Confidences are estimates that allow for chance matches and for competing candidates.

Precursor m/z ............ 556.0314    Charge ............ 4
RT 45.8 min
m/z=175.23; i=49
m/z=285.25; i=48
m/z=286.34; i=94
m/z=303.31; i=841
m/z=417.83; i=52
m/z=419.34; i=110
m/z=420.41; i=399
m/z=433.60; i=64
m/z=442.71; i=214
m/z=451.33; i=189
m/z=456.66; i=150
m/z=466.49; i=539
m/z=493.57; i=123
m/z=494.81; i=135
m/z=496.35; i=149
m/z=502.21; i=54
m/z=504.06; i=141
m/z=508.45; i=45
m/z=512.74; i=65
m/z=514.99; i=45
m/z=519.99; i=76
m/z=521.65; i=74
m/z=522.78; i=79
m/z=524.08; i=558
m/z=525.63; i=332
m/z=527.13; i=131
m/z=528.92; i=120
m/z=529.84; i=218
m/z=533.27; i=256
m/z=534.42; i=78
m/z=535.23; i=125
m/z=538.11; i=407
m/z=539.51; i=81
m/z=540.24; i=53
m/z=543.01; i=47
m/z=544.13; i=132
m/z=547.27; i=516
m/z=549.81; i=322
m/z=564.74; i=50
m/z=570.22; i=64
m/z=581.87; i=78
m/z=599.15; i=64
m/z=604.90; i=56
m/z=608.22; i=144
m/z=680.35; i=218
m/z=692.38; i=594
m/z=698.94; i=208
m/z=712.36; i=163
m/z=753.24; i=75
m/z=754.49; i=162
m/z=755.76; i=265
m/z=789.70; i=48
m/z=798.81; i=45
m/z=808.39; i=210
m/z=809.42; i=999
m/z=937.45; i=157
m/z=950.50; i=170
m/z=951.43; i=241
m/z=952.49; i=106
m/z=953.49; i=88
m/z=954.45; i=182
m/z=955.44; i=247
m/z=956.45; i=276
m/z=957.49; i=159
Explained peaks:
y1 175.23
y4 496.35
y6 712.36
b2(2+) 286.34
b5(2+) 456.66
b6(2+) 525.63
b7(2+) 581.87
b9(2+) 698.94
b9(3+) 466.49
b10(2+) 755.76
b10(3+) 504.06
b11(2+) 798.81
b11(3+) 533.27
y5-17 608.22
y7-17 808.39
Putative peptide: [+304.2071]-HEM[+15.9949]PPHIYAISESAYR
Confidence in the match: firm, 98%
Modified residues: a TMTpro tag on the N-terminus and oxidation on M3
Chemical formula: C93[13C]7H150N24[15N]2O29S
Theoretical neutral mass: 2220.0958 Da
Bond coverage: 9 of 15
Taxon: Homo sapiens
Neutral mass: 2220.096 Da
Order not fixed by the main ion series: H1-E2, M3-P5, Y8-A9, S13-Y15

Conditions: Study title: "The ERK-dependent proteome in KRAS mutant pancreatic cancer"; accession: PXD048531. Sample source (organism): Homo sapiens. Sample details: material: cultured cells; health: pancreatic ductal adenocarcinoma (KRAS mutant); extract: total peptides (global proteome); multiplexed conditions: SCH772984 1 uM vs vehicle (DMSO), 1 h and 24 h; fraction: 15. The protein sample was treated with trypsin for digestion. MS2 spectra: CID, acquired on Orbitrap Fusion Lumos. Fragment masses are of low resolution, good to about 0.5 m/z.